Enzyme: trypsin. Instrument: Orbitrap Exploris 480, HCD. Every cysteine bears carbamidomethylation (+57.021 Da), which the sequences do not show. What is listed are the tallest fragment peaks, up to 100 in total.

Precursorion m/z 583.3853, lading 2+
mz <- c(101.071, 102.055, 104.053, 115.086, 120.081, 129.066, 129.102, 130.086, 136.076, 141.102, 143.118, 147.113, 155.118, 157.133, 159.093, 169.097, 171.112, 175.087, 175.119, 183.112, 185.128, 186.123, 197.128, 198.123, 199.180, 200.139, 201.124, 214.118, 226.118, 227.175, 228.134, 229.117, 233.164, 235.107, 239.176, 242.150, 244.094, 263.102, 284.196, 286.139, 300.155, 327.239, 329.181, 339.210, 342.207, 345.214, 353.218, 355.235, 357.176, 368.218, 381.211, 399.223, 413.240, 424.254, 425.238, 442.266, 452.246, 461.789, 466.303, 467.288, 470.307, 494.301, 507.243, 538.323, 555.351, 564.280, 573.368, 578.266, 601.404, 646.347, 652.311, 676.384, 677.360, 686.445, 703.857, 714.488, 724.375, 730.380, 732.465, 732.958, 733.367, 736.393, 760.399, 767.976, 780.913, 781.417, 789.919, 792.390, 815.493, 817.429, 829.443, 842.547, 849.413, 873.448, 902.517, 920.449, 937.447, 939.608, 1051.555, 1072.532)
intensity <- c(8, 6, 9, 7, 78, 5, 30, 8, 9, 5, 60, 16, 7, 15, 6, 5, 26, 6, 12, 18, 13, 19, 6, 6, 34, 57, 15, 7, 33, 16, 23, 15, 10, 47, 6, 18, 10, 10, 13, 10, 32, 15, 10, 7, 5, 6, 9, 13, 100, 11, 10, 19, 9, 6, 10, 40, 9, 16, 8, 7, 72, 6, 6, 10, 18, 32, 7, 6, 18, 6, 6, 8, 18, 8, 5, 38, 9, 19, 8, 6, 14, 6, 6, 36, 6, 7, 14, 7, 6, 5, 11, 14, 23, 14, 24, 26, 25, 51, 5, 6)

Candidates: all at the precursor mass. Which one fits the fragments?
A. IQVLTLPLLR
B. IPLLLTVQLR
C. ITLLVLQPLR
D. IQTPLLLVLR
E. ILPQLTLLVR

Option E. b and y ions matched: 3 for A, 2 for B, 1 for C, 2 for D and 7 for E.

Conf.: very strong
Annotation: 175.12 is y1 | 601.40 is y5 | 714.49 is y6 | 842.55 is y7 | 939.61 is y8 | 470.31 is y8^2 | 227.18 is b2 | 461.79 is y8-NH3^2 | 199.18 is a2 | 101.07 is Imm-Q
Apparently also in the isolation window: IKVEEMVAGDIGCTVK, 3+, precursor 583.64. Ions: 147.11 is y1 | 564.28 is y5 | 730.38 is b6 | 792.39 is y7 | 849.41 is y8 | 920.45 is y9 | 1072.53 is b10